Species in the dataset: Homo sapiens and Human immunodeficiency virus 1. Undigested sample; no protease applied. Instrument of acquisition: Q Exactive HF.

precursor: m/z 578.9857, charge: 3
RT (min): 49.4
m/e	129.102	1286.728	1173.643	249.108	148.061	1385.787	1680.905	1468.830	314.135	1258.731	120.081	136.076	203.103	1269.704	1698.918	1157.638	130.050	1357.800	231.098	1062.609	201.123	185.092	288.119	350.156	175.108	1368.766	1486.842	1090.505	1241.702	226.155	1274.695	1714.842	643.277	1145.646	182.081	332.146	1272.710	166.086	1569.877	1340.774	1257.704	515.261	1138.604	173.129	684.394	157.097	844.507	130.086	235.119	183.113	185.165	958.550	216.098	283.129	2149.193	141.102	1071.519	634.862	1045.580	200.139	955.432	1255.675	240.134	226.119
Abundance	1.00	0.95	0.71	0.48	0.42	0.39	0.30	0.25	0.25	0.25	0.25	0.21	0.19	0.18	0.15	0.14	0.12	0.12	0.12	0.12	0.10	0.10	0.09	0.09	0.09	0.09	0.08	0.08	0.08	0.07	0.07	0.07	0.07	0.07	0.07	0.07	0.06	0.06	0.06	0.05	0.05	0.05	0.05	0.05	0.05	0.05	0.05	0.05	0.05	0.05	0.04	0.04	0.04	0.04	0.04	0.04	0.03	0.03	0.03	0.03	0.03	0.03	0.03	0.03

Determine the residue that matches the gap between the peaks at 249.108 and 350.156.
Taking the difference yields 101.048, in agreement with threonine (T), residue mass 101.048.

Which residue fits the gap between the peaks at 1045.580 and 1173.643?
The gap equals 128.063 and corresponds to glutamine (Q), which has a residue mass of 128.059.

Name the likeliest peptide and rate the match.
KTTIRLMNSQLVTTE
Match confidence: near certain

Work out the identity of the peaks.
y1+ +E at 148.061, y2+ +T at 249.108, y3+ +T at 350.156, b7+ at 844.507, b8+ +N at 958.550, b9+ +S at 1045.580, b10+ +Q at 1173.643, b11+ +L at 1286.728, b12+ +V at 1385.787, b13+ +T at 1486.842, y1-H2O+ at 130.050, y2-H2O+ at 231.098, y3-H2O+ at 332.146, b3-H2O++ at 157.097, b11-NH3+ at 1269.704, b11-H2O++ at 634.862, b12-NH3+ at 1368.766, b12-H2O++ at 684.394, b13-H2O+ at 1468.830, b14-H2O+ at 1569.877, a10+ at 1145.646, a11+ at 1258.731, a12+ at 1357.800, internal VT-CO at 173.129, internal TT-CO at 175.108, internal VT-H2O at 183.113, internal TT-H2O at 185.092, internal VT at 201.123, internal TT at 203.103, internal SQ at 216.098

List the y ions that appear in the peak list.
y1, y2 and y3.

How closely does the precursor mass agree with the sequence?
Computed m/z 578.9855, giving +0.4 ppm error.

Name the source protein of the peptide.
Beta-galactoside alpha-2,6-sialyltransferase 1 (ST6GAL1, P15907, Homo sapiens), residues 226 to 240.

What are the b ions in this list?
b7, b8, b9, b10, b11, b12 and b13.